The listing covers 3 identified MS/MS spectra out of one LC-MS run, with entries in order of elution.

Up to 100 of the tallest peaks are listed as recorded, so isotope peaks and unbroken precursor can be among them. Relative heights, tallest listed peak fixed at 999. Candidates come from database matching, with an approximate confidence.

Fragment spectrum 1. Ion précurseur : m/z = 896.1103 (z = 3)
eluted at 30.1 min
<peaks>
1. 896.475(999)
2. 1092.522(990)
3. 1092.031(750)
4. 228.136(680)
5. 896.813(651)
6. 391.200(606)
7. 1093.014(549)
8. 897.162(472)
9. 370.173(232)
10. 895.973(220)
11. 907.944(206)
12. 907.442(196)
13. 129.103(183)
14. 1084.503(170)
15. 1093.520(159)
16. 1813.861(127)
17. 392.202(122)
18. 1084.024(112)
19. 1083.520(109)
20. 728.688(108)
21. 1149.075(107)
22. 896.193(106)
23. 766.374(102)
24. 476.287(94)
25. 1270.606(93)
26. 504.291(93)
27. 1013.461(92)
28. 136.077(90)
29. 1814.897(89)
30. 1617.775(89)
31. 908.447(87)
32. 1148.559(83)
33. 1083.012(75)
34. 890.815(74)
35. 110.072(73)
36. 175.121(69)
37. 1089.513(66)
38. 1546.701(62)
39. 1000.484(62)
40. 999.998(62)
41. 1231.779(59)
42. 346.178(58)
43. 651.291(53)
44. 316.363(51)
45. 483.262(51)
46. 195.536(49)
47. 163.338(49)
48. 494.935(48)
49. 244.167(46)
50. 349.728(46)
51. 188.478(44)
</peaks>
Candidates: {"LNYLPSGQPVAEFSVATDESYKDR": "high, 90%"}
Mods: none | Formula: C119H180N30O41 | Bonds covered: 11 of 23 | Neutral mass: 2685.309 Da | Order not shown by the fragments: L1-N2, P5-S6, G7-Q8, P9-V10, E12-F13, S14-V15, T17-D23
Peak annotations: 1092.03 y20 2+, 228.14 b2, 391.20 b3, 370.17 PSGQ internal, 907.94 y16 2+ M+1, 907.44 y16 2+, 1084.50 y9, 1813.86 y16, 392.20 b3 M+1, 1084.02 y20-NH3 2+ M+1, 1083.52 y20-NH3 2+, 476.29 a4, 1270.61 y11, 504.29 b4, 1013.46 y8, 136.08 immonium Y, 1617.78 y14, 908.45 y16 2+ M+2, 1148.56 y21 2+, 1083.01 y20-H2O 2+, 175.12 y1, 1546.70 y13, 1000.00 y18 2+

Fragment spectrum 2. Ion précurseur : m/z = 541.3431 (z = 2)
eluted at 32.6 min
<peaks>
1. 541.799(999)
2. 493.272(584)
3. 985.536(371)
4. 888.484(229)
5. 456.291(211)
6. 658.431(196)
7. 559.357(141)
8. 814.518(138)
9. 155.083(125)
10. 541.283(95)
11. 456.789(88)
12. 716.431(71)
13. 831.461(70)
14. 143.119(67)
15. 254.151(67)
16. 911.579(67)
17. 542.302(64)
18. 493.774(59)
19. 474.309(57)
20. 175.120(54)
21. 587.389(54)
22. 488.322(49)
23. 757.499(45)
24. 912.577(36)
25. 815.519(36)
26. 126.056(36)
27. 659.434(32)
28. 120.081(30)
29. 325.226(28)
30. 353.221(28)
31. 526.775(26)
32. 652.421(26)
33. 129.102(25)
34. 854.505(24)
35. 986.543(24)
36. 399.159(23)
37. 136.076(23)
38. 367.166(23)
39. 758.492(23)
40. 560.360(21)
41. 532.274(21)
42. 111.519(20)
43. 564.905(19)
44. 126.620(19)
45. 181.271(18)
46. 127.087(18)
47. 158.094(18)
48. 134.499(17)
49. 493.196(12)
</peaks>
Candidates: {"GLPGVVAVLTR": "very high, 99%"}
Mods: none | Formula: C49H88N14O13 | Bonds covered: 7 of 10 | Neutral mass: 1080.672 Da | Order not shown by the fragments: G1-L2, V8-T10
Peak annotations: 456.29 y9 2+, 658.43 y6, 559.36 y5, 814.52 y8, 456.79 y9 2+ M+1, 143.12 a2, 254.15 PGV internal, 911.58 y9, 175.12 y1, 488.32 y4, 757.50 y7, 912.58 y9 M+1, 815.52 y8 M+1, 659.43 y6 M+1, 353.22 PGVV internal, 560.36 y5 M+1, 158.09 y1-NH3

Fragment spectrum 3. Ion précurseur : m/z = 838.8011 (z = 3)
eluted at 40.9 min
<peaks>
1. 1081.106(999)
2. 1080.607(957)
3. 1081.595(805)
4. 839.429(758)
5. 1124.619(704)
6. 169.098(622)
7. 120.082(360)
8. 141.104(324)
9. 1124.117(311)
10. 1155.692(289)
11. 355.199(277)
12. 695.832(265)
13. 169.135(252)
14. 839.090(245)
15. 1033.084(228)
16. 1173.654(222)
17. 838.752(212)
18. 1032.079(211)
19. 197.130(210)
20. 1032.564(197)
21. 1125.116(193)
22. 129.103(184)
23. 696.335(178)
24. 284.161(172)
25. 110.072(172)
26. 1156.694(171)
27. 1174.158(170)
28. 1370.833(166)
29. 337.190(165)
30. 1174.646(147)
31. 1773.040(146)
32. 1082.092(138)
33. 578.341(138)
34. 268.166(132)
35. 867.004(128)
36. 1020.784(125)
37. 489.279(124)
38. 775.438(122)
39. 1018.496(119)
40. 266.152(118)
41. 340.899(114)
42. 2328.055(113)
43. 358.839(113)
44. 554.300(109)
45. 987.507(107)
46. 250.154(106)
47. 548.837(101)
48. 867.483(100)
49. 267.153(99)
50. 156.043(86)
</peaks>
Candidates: {"APVSPPAYPHQLTPELLTLWGVK": "high, 90%"}
Mods: none | Formula: C120H184N28O31 | Bonds covered: 6 of 22 | Neutral mass: 2513.381 Da | Order not shown by the fragments: A1-P2, P6-T13, P14-L19, W20-K23
Peak annotations: 1081.11 y19 2+ M+1, 1080.61 y19 2+, 1124.62 y20 2+ M+1, 169.10 b2, 141.10 a2, 1124.12 y20 2+, 1155.69 y10, 355.20 b4, 169.14 PV-CO internal, 1173.65 y21 2+, 1032.08 y18 2+, 197.13 PV internal, 1125.12 y20 2+ M+2, 129.10 y1-H2O, 284.16 PVS internal, 110.07 immonium H, 1156.69 y10 M+1, 1174.16 y21 2+ M+1, 337.19 b4-H2O, 578.34 y10 2+, 268.17 b3, 489.28 y4, 266.15 PPA internal, 250.15 b3-H2O

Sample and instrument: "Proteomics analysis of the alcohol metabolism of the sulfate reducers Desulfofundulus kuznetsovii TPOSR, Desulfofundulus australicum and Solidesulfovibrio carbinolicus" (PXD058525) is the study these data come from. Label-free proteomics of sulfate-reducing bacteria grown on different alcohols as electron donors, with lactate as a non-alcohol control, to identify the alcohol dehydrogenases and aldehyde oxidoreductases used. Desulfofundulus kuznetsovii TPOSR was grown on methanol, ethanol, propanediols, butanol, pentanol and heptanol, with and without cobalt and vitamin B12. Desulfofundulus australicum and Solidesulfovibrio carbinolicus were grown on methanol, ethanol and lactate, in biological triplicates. Recorded for this sample: material: cells; genotype: wild type; treatment: electron donor: ethanol; dose: 20 mM; medium: sulfate basal medium with cobalt and vitamin B12; time: mid-exponential phase. Proteins were subjected to digestion with trypsin. Tandem mass spectra were obtained on Orbitrap Exploris 480 by means of HCD fragmentation.